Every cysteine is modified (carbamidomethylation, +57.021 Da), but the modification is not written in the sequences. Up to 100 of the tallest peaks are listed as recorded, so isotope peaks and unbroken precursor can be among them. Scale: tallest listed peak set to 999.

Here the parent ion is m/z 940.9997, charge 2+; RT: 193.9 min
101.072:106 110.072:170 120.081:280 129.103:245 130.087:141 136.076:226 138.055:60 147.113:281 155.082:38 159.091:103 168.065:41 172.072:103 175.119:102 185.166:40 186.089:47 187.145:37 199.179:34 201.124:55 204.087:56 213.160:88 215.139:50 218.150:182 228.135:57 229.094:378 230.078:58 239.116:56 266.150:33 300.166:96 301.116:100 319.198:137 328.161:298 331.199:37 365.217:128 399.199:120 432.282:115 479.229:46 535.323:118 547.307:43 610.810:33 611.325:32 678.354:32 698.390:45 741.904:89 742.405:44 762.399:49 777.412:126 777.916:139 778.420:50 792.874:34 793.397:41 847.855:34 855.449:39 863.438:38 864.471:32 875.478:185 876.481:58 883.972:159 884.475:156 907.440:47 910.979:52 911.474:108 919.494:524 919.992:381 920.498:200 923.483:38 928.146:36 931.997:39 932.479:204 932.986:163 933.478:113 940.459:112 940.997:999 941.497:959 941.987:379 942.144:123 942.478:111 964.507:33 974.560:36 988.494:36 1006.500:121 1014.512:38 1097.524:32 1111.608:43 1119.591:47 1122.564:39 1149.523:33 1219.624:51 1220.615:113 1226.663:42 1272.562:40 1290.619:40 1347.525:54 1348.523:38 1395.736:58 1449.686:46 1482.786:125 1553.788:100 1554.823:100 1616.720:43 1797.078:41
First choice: (+43.01)-AGGVASGLNHVLTNDLTAK
Chance of being right: 99%
Modified residues: carbamylation on the N-terminus | Chemical formula: C79H133N25O28 | Precursor mass error: +5.1 ppm | Bonds covered: 15 of 18 | Source protein: Scinderin (SCIN, Q9Y6U3) | Stretches of unproven order: G7-N9, T13-N14
Fragment matches: [(110.072, "imm(H)"), (129.103, "y1-H2O"), (130.087, "y1-NH3"), (147.113, "y1"), (172.072, "b2"), (185.166, "internal VL-CO"), (187.145, "internal LT-CO"), (201.124, "y2-NH3"), (213.160, "internal VL"), (215.139, "internal LT"), (218.150, "y2"), (228.135, "internal LN"), (229.094, "b3"), (230.078, "internal ND"), (300.166, "a4"), (319.198, "y3"), (328.161, "b4"), (399.199, "b5"), (432.282, "y4"), (547.307, "y5"), (698.390, "y13++"), (741.904, "y14++"), (742.405, "y14++ M+1"), (762.399, "y7"), (777.412, "y15++"), (777.916, "y15++ M+1"), (778.420, "y15++ M+2"), (855.449, "y17++"), (875.478, "y8"), (876.481, "y8 M+1"), (883.972, "y18++"), (884.475, "y18++ M+1"), (907.440, "b10"), (931.997, "p-H2O++"), (932.479, "p-NH3++"), (932.986, "p-NH3++ M+1"), (940.997, "p++"), (941.497, "p++ M+1"), (974.560, "y9"), (988.494, "b11-H2O"), (1006.500, "b11"), (1111.608, "y10"), (1119.591, "b12"), (1395.736, "y13"), (1449.686, "b15"), (1482.786, "y14")]

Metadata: The origin of the sample is Homo sapiens. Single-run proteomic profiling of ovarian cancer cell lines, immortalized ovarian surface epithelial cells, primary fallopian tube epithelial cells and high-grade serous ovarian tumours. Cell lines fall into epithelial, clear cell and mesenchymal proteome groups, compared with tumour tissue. The protein sample was treated with trypsin for digestion. Tandem mass spectra were obtained by HCD.